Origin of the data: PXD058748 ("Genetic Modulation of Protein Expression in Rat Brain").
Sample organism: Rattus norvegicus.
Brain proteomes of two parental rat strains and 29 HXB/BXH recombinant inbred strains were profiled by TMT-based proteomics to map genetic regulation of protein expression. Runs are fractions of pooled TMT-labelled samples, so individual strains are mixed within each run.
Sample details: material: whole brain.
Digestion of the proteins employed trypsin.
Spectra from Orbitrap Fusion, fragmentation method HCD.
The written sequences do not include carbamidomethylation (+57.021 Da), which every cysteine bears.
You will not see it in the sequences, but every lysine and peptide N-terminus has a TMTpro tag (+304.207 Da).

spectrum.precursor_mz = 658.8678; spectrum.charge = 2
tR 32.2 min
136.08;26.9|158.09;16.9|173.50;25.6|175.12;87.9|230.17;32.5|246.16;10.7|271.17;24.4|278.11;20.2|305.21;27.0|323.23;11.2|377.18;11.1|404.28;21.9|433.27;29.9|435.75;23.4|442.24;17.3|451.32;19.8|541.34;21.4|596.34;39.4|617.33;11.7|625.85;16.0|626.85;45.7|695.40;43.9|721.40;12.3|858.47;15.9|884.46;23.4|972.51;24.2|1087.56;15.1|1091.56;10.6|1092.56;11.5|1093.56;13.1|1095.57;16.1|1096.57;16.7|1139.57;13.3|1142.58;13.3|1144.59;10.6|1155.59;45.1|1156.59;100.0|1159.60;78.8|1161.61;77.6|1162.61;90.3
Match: QYVYNVAR - high
Chemical formula: C54[13C]7H94N14[15N]2O16
Calculated monoisotopic mass: 1315.7209 Da
Explained intensity: 33%
Cleavages seen: 7 of 7
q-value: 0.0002
Protein: Isovaleryl-CoA dehydrogenase, mitochondrial (Ivd, P12007)
Protein positions: 339-346
Organism: Rattus norvegicus
Residues the ladder does not order: none
Interpreted peaks: 136.08 (imm Y), 158.09 (y1-NH3), 175.12 (y1), 246.16 (y2), 305.21 (tag ion), 377.18 (int. VYN), 433.27 (b1), 442.24 (y4-NH3), 596.34 (b2), 695.40 (b3), 721.40 (y6), 858.47 (b4), 884.46 (y7), 972.51 (b5)